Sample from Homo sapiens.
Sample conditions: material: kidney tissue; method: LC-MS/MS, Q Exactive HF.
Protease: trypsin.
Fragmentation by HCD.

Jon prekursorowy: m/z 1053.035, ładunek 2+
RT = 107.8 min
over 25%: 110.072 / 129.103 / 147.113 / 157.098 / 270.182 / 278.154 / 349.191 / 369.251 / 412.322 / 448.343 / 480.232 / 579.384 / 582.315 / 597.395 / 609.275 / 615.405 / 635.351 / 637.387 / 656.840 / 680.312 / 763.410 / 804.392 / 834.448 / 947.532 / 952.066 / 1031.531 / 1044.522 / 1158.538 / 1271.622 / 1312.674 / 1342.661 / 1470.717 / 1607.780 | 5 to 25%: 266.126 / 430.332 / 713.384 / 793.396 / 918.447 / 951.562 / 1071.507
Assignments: y1 = 147.113 | y2 = 278.154 | y3 = 349.191 | y4 = 480.232 | y5 = 609.275 | y6 = 680.312 | y7 = 793.396 | y9 = 1071.507 | y10 = 1158.538 | y11 = 1271.622 | y12 = 1342.661 | y13 = 1470.717 | y14 = 1607.780 | y14^2+ = 804.392 | y16^2+ = 918.447 | b1 = 157.098 | b2 = 270.182 | b3 = 369.251 | b5 = 635.351 | b6 = 763.410 | b7 = 834.448 | b8 = 947.532 | b11 = 1312.674 | b11^2+ = 656.840 | b12^2+ = 713.384 | b10-H2O^2+ = 582.315 | a1 = 129.103 | precursor-NH3^2+ = 1044.522 | int HQ = 266.126 | Imm-H = 110.072
Best hit: [+43.0058]-LLVEHQAISFMLAEMAMK, firm
Monoisotopic mass: 2104.0519 Da; Protein match: Medium-chain specific acyl-CoA dehydrogenase, mitochondrial (ACADM, P11310); Observed mass: 2104.055 Da; Order not shown by the fragments: F10-M11